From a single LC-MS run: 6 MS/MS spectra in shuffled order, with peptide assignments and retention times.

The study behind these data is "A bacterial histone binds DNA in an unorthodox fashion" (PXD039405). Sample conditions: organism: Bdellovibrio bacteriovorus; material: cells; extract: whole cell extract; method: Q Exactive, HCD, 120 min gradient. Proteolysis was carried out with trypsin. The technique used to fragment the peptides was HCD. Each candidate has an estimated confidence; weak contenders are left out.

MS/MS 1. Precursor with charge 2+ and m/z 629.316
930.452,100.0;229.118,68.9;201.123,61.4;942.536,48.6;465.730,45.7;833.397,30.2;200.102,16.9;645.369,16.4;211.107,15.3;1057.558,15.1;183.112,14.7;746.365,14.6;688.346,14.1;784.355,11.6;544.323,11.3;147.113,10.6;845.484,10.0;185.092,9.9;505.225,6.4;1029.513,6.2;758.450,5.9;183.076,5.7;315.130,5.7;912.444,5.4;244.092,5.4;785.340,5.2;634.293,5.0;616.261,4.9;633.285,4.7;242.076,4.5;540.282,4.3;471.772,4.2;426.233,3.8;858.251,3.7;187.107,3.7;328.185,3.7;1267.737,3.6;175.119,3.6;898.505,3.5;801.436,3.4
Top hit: EVVPSIQNEDK
Probability: 0.90
Other possibilities: none
What each peak is:
147.113,y1
185.092,int. PS
201.123,a2
211.107,b2-H2O
229.118,b2
244.092,int. NE
328.185,b3
426.233,int. PSIQ
465.730,y8²⁺
505.225,y4
616.261,y5-NH3
633.285,y5
746.365,y6
833.397,y7
912.444,y8-H2O
930.452,y8
1029.513,y9
Elution time: 64.3 minutes

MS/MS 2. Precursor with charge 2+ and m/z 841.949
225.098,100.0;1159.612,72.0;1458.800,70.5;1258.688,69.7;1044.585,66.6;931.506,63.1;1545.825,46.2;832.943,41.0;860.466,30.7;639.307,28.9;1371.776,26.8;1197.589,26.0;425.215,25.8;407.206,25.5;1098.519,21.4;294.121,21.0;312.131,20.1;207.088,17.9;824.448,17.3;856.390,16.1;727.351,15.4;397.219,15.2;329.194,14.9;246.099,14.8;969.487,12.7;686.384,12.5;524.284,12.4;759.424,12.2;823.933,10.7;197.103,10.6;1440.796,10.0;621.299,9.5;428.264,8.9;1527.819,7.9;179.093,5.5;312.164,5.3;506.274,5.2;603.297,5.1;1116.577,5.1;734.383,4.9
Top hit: HSSIVDLATTMVVGPR
Probability: 0.99
Other possibilities: none
What each peak is:
197.103,a2
207.088,b2-H2O
225.098,b2
294.121,b3-H2O
312.131,b3
312.164,y3-NH3
329.194,y3
397.219,a4
407.206,b4-H2O
425.215,b4
428.264,y4
506.274,b5-H2O
524.284,b5
621.299,b6-H2O
639.307,b6
686.384,y13²⁺
734.383,b7-H2O
759.424,y7
832.943,precursor-H2O²⁺
860.466,y8
931.506,y9
1044.585,y10
1159.612,y11
1258.688,y12
1371.776,y13
1440.796,y14-H2O
1458.800,y14
1527.819,y15-H2O
1545.825,y15
Elution time: 121.0 minutes

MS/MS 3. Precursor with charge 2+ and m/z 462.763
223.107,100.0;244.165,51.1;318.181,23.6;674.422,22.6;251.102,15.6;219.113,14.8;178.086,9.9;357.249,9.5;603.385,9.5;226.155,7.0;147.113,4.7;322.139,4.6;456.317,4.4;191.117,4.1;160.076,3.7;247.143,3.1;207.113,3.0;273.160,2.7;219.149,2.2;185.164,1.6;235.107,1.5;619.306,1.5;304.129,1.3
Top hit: SYAFVLPK
Probability: 0.99
Other possibilities: none
What each peak is:
147.113,y1
191.117,int. AF-CO
207.113,int. YA-CO
219.113,int. AF
219.149,int. FV-CO
223.107,a2
226.155,y2-H2O
235.107,int. YA
244.165,y2
247.143,int. FV
251.102,b2
304.129,b3-H2O
318.181,int. AFV
322.139,b3
357.249,y3
456.317,y4
603.385,y5
674.422,y6
Elution time: 96.5 minutes

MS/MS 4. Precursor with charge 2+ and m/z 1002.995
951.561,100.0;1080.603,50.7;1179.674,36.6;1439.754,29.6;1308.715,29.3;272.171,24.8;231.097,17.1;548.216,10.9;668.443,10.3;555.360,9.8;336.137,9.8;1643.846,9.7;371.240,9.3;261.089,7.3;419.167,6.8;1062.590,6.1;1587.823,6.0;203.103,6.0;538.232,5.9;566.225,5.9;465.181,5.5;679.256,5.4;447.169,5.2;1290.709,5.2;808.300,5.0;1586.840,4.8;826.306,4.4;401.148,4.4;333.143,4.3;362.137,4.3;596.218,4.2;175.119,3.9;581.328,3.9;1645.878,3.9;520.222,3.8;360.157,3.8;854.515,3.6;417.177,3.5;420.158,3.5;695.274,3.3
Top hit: TEMGFMEVEPGEIALVPR
Probability: 0.99
Other possibilities: none
What each peak is:
175.119,y1
203.103,a2
231.097,b2
261.089,int. EM
272.171,y2
336.137,int. MGF
360.157,int. MEV
362.137,b3
371.240,y3
401.148,b4-H2O
465.181,int. EMGF
538.232,a5
548.216,b5-H2O
555.360,y5
566.225,b5
581.328,int. PGEIAL
668.443,y6
679.256,b6-H2O
808.300,b7-H2O
826.306,b7
854.515,y8
951.561,y9
1062.590,y10-H2O
1080.603,y10
1179.674,y11
1290.709,y12-H2O
1308.715,y12
1439.754,y13
1643.846,y15
Elution time: 130.9 minutes

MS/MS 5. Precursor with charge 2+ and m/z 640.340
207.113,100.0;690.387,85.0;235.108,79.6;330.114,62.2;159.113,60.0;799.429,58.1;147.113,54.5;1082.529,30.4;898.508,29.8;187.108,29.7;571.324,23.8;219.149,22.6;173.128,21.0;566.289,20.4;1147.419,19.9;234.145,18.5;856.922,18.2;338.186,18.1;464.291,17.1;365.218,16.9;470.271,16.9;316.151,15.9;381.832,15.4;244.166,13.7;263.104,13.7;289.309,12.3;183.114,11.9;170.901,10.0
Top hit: AYFVEVTHVSK
Probability: 0.99
Other possibilities: none
What each peak is:
147.113,y1
159.113,int. VS-CO
187.108,int. VS
207.113,a2
234.145,y2
235.108,b2
470.271,y4
571.324,y5
799.429,y7
898.508,y8
Elution time: 68.4 minutes

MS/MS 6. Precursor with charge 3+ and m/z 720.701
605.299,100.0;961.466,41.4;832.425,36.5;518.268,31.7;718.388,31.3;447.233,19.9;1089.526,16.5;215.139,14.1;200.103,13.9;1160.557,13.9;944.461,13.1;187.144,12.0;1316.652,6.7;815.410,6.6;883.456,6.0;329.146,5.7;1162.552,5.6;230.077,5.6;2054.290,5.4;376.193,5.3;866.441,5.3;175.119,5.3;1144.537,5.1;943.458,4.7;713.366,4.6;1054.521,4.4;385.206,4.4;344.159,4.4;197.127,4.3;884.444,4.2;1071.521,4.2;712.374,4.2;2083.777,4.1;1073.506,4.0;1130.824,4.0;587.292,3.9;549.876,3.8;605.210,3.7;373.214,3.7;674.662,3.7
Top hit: LTSTVDNLGVAQENLSAANSR
Probability: 0.99
Other possibilities: none
What each peak is:
175.119,y1
187.144,a2
197.127,b2-H2O
200.103,int. AQ
215.139,b2
230.077,int. DN
329.146,int. VDN
376.193,y3
385.206,b4-H2O
447.233,y4
518.268,y5
587.292,y6-H2O
605.299,y6
718.388,y7
832.425,y8
883.456,b9-H2O
943.458,y9-H2O
961.466,y9
1071.521,y10-H2O
1089.526,y10
1160.557,y11
1316.652,y13
Elution time: 94.7 minutes